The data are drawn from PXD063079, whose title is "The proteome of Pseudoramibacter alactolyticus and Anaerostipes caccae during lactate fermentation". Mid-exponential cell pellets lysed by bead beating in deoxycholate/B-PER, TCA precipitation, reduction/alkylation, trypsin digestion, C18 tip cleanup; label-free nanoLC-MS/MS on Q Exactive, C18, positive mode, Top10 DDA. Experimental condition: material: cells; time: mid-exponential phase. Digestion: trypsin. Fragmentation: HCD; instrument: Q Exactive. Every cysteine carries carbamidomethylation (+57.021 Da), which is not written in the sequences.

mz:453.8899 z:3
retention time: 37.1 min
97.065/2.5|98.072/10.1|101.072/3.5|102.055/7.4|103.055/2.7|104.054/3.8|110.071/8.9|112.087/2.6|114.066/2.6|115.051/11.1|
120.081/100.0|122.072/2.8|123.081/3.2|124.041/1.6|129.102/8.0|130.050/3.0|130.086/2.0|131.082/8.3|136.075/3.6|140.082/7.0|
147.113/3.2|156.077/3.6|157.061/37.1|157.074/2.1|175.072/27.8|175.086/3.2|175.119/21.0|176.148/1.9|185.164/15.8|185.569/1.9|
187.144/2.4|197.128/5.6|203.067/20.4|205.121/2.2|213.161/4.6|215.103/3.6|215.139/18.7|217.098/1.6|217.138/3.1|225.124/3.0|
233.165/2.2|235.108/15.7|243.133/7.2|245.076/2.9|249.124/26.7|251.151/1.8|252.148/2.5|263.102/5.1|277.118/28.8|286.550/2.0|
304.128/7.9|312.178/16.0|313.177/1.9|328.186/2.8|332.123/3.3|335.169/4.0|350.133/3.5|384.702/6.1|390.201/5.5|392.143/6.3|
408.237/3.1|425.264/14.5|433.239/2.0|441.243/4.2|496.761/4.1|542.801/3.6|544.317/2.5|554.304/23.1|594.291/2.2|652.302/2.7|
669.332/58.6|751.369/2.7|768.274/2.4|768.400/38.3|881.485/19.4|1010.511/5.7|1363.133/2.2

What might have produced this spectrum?
SDFELVDELHR (prob. 99%)

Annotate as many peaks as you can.
immonium E (102.055); immonium H (110.071); immonium R-NH3 (112.087); immonium F (120.081); a2 (175.072); y1 (175.119); internal LV-CO (185.164); b2 (203.067); internal LV (213.161); internal VD (215.103); internal EL-CO (215.139); internal EL-H2O (225.124); internal DF-CO (235.108); internal EL (243.133); internal DE (245.076); internal FE-CO (249.124); internal LH (251.151); internal DF (263.102); internal FE (277.118); y2 (312.178); internal LVD (328.186); b3-H2O (332.123); y5^2 (335.169); b3 (350.133); y6^2 (384.702); internal FEL (390.201); internal DFE (392.143); y3-NH3 (408.237); y3 (425.264); y7^2 (441.243); y8-H2O^2 (496.761); y4 (554.304); y5-NH3 (652.302); y5 (669.332); y6-NH3 (751.369); y6 (768.400); y7 (881.485)

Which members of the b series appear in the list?
b2 and b3.

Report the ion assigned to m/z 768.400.
The peak at m/z 768.400 comes from y6, that is, the last 6 residues (VDELHR), charge 1+.